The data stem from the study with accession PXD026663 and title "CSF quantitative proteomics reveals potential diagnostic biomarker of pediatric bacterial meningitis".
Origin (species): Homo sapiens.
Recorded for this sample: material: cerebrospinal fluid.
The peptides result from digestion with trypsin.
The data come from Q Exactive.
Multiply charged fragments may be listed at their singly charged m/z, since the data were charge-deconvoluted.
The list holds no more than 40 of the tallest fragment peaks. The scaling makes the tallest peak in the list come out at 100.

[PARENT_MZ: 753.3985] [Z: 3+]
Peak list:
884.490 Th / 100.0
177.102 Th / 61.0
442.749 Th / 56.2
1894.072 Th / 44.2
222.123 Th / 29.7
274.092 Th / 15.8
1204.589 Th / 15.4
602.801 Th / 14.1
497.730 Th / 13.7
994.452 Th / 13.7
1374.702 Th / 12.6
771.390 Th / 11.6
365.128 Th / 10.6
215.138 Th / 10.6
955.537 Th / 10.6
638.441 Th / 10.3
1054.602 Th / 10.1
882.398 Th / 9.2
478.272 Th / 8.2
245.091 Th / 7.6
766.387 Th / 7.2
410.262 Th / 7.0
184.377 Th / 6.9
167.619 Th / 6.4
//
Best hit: [Carbamidomethyl]-FC[Carbamidomethyl]GTFRPAPLVAPGNQVTLR
Chance of being right: 35%
Identified fragments: a1 = 177.102 | int. TL = 215.138 | b2 = 365.128 | y8++ = 442.749 | y9++ = 478.272 | b8++ = 497.730 | b10++ = 602.801 | y8 = 884.490 | y9 = 955.537 | b8 = 994.452 | y10 = 1054.602 | b10 = 1204.589 | b12 = 1374.702 | y18 = 1894.072